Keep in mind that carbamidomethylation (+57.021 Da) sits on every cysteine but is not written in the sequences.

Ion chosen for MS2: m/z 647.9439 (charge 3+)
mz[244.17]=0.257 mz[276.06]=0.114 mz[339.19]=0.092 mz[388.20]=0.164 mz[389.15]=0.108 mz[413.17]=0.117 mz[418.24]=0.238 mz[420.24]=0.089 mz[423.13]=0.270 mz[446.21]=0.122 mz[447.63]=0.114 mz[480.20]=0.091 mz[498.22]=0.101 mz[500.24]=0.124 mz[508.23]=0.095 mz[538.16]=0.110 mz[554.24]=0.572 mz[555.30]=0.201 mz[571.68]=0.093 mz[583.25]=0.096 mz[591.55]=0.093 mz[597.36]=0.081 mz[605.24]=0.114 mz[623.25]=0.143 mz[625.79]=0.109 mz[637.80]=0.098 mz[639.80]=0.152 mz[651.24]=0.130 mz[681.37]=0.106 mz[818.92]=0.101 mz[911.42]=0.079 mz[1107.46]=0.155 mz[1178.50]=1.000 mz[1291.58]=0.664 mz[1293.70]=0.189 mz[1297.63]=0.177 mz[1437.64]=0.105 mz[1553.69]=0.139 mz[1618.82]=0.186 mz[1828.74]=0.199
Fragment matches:
  276.06 int DC
  388.20 y(7)++
  389.15 b(3)+
  418.24 y(4)+
  423.13 int CDF
  538.16 int DCDF
  554.24 y(10)++
  555.30 y(5)+
  623.25 a(5)+
  651.24 b(5)+
  1107.46 y(10)+
  1178.50 y(11)+
  1291.58 y(12)+
  1553.69 y(14)+
  1828.74 y(16)+
Candidates, best first:
- LDCDFIAGCDGYHGVSR, probability 0.99
Error: -2.4 ppm
Matched intensity: 59%
Backbone bonds with an ion: 8 of 16
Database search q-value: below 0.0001
Protein's organism: Caulobacter vibrioides
Order not shown by the fragments: D2-C3, D4-F5, G8-D10, G11-Y12, G14-R17

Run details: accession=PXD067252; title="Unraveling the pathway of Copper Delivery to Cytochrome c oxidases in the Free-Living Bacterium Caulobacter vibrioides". Material from Caulobacter vibrioides NA1000 was analysed. Sample details: strain: NA1000; material: whole cells. Enzyme: trypsin. Spectrometer: timsTOF Pro.